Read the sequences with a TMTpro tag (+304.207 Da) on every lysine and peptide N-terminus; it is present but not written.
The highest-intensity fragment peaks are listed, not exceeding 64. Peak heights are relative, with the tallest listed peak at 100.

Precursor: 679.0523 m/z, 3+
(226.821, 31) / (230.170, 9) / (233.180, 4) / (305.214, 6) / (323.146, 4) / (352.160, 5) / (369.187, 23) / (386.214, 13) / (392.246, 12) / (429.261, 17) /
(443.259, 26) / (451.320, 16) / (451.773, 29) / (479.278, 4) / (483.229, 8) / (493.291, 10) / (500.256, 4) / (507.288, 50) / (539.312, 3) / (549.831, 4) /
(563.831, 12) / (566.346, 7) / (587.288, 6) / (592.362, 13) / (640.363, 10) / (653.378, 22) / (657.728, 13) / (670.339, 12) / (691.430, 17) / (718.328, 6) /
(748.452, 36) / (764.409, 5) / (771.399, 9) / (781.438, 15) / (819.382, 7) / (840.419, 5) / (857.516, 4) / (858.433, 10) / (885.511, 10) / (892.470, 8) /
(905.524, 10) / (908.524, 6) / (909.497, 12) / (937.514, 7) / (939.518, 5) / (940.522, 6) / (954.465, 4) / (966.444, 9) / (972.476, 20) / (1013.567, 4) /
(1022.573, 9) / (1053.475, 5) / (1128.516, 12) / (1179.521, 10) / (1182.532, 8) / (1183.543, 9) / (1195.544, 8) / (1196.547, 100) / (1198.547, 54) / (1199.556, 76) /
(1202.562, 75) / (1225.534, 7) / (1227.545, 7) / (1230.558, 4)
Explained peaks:
| m/z | ion |
|---|---|
| 451.320 | y1 |
| 566.346 | y2 |
| 653.378 | y3 |
| 781.438 | y4 |
| 909.497 | y5 |
| 1022.573 | y6 |
| 392.246 | b1 |
| 479.278 | b2 |
| 592.362 | b3 |
| 691.430 | b4 |
| 748.452 | b5 |
| 885.511 | b6 |
| 443.259 | b6^2+ |
| 1013.567 | b7 |
| 507.288 | b7^2+ |
| 563.831 | b8^2+ |
| 764.409 | y4-17 |
| 892.470 | y5-17 |
| 857.516 | a6 |
| 323.146 | int GHQ |
| 305.214 | tag ion |
Proposed peptide: SSLVGHQIQQSDK, 99%
Modified residues: only the fixed ones
Chemical formula: C75[13C]14H149N21[15N]4O28
Monoisotopic mass: 2034.1355 Da
Explained intensity: 30%
Cleavages seen: 12 of 12
Neutral mass: 2034.135 Da
Order not fixed by the main ion series: none
Probable co-eluting peptide: SFTMSNPNR (2+, m/z 679.35): y3 386.214, y4 500.256, b2 539.312, y5 587.288, b3 640.363, y6 718.328, b4 771.399, y7 819.382, b5 858.433, y8 966.444, b6 972.476

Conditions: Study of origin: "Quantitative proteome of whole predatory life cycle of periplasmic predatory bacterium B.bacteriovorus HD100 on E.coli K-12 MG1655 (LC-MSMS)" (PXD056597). The sample comes from Bdellovibrio bacteriovorus HD100. The protein sample was treated with trypsin for digestion. Analysis was carried out on Orbitrap Fusion Lumos.